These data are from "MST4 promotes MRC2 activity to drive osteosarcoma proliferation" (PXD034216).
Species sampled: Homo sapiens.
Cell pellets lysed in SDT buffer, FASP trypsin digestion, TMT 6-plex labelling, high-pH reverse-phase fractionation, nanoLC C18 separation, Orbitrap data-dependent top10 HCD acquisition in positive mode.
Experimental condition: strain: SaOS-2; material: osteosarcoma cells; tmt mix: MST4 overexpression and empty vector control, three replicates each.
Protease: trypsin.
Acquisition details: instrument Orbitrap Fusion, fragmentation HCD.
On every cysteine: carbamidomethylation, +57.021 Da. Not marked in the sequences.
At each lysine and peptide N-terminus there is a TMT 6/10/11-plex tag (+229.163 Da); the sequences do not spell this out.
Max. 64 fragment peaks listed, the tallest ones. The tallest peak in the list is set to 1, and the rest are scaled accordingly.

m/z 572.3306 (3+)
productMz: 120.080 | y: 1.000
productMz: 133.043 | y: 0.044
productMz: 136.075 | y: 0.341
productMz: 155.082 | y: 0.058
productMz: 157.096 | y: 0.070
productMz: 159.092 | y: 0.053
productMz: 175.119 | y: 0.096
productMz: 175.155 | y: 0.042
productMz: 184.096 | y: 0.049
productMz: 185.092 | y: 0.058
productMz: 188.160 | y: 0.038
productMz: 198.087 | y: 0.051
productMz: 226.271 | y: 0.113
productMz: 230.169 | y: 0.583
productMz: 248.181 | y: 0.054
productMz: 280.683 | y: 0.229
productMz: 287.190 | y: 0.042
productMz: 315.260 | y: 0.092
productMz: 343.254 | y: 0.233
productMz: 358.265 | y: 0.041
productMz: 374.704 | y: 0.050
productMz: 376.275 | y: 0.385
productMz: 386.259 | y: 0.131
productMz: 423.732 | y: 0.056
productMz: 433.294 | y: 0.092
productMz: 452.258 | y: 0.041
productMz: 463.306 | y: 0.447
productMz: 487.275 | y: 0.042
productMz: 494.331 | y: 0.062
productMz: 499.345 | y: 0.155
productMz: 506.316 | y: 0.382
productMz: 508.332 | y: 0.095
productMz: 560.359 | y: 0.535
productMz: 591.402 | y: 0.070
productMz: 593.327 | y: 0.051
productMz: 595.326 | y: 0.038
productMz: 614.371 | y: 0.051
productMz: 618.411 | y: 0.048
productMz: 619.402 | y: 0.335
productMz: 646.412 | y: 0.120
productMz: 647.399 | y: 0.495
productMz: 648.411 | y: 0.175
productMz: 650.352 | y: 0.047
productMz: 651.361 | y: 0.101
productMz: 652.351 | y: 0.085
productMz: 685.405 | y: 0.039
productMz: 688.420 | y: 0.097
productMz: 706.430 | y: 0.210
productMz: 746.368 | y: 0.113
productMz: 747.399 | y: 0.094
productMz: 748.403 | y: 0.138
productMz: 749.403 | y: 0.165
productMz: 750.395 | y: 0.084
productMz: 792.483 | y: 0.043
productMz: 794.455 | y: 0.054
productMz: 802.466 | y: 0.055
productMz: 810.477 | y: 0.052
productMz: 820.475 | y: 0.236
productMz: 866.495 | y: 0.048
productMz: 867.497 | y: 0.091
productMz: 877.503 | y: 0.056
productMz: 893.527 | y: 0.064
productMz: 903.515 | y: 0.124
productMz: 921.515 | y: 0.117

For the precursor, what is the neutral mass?
The value is 1713.970 Da, the product of (m/z − 1.00728) and 3.

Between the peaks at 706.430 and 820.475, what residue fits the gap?
A gap of 114.045 fits asparagine (N), residue mass 114.043.

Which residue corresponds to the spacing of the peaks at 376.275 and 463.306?
The observed gap, 87.031, agrees with the residue mass of serine (S), 87.032.

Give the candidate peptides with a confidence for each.
IYISNTFSPSK - almost certain

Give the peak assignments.
120.080,immonium F
136.075,immonium Y
157.096,int SP-CO
185.092,int SP
230.169,tag ion
280.683,y3(2+)
315.260,a1
343.254,b1
358.265,y1-H2O
376.275,y1
463.306,y2
506.316,b2
560.359,y3
591.402,a3
619.402,b3
688.420,b4-H2O
706.430,b4
792.483,a5
794.455,y5
802.466,b5-H2O
820.475,b5
877.503,y6-H2O
893.527,a6
903.515,b6-H2O
921.515,b6